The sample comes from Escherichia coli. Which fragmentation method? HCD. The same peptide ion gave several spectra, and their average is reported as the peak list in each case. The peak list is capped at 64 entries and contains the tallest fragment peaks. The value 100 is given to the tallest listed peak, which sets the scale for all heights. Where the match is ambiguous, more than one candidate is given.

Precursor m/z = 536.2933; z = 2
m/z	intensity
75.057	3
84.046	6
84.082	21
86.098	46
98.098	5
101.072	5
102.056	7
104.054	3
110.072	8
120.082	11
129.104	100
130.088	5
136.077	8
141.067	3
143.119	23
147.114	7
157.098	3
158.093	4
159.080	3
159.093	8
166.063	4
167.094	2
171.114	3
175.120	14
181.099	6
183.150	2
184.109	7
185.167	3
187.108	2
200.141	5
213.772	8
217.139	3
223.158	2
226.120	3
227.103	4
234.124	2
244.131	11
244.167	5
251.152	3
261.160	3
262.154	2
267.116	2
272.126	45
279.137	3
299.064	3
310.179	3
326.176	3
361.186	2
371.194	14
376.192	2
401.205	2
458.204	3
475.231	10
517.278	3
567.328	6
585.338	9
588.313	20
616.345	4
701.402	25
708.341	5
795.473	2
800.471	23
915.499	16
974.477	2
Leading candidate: (cam)-VDVLINGER (0.99)
Mods: carbamidomethylation on the N-terminus; Molecular formula: C45H78N14O16; Monoisotopic mass: 1070.5720 Da; Intensity explained: 60%; Bond coverage: 7 of 8; Source protein: Elongation factor 4 (lepA, P60785); Position in protein: 483-491; Taxon: Escherichia coli
Fragment ions:
a1 129.104
imm(L/I) 86.098
b2 272.126
y6 701.402
y7 800.471
y5 588.313
y8 915.499
y1 175.120
b3 371.194
a2 244.131
y4 475.231
imm(E) 102.056
imm(E-H2O) 84.046
y1-NH3 158.093
y4-NH3 458.204
b1 157.098
y3 361.186